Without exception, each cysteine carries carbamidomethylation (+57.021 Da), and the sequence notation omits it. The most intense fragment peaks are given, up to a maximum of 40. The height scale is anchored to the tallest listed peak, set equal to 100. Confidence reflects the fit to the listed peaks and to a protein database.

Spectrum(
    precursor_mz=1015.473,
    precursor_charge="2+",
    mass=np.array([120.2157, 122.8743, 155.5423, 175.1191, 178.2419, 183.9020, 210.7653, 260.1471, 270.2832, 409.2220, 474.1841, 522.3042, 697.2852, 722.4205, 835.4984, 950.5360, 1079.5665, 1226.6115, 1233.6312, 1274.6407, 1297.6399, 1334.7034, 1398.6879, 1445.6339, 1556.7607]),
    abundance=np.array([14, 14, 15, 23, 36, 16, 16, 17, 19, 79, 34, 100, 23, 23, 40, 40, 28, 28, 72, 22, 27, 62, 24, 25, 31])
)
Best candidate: [+42.0106]-TENSGTTAM[+15.9949]EDLTVLSFR
Conf.: 0.99
Modified residues: acetylation on the N-terminus and oxidation on M9; Elemental formula: C84H136N22O34S; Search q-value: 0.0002; Neutral mass: 2028.931 Da; Order taken from the database: T1-S4, G5-T6, T13-V14, S16-F17
Matched peaks: 175.1191 = y1; 409.2220 = y3; 474.1841 = b4; 522.3042 = y4; 722.4205 = y6; 835.4984 = y7; 950.5360 = y8; 1079.5665 = y9; 1226.6115 = y10; 1297.6399 = y11; 1334.7034 = y12-64; 1398.6879 = y12; 1556.7607 = y14

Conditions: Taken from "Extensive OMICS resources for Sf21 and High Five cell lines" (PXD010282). Organisms in this study: Spodoptera frugiperda and Trichoplusia ni. Experimental condition: strain: High Five; material: cells; extract: tryptic peptides, high pH reversed-phase prefractionated; method: MaxQuant Andromeda peak list, HCD FTMS. Digestion: trypsin. Processing: isotope clusters collapsed and converted to charge 1; other peaks left as measured.